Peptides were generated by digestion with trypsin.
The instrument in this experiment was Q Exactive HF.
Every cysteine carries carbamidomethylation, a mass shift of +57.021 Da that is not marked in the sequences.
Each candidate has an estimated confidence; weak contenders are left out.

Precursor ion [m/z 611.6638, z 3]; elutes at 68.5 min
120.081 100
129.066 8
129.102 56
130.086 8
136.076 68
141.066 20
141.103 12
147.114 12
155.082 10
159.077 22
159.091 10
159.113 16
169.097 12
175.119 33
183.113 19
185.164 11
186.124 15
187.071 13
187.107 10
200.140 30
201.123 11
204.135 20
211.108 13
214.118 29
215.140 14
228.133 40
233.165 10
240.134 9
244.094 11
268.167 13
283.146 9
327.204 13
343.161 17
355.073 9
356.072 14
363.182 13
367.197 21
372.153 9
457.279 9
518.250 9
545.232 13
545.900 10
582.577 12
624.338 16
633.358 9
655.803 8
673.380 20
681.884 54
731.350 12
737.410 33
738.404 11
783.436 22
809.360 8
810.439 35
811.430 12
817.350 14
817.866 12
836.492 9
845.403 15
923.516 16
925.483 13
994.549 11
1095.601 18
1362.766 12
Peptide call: VNEQPGLTAIHTLFHR
Confidence in the match: confident, 99%
Modifications: none; Elemental formula: C82H129N25O23; Theoretical neutral mass: 1831.9693 Da; Error: +0.1 ppm; Intensity explained: 36%; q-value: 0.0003; Neutral mass: 1831.970 Da; Residues whose order the peaks leave open: V1-N2, G6-L7, T12-H15
What each peak is: imm(F) at 120.081; y(1) at 175.119; a(2) at 186.124; b(2) at 214.118; internal-PGL at 268.167; b(3) at 343.161; internal-NEQ at 372.153; y(11)^2+ at 633.358; y(5) at 673.380; y(12)^2+ at 681.884; y(13)-17^2+ at 737.410; y(6) at 810.439; y(7) at 923.516; y(8) at 994.549; y(9) at 1095.601; y(12) at 1362.766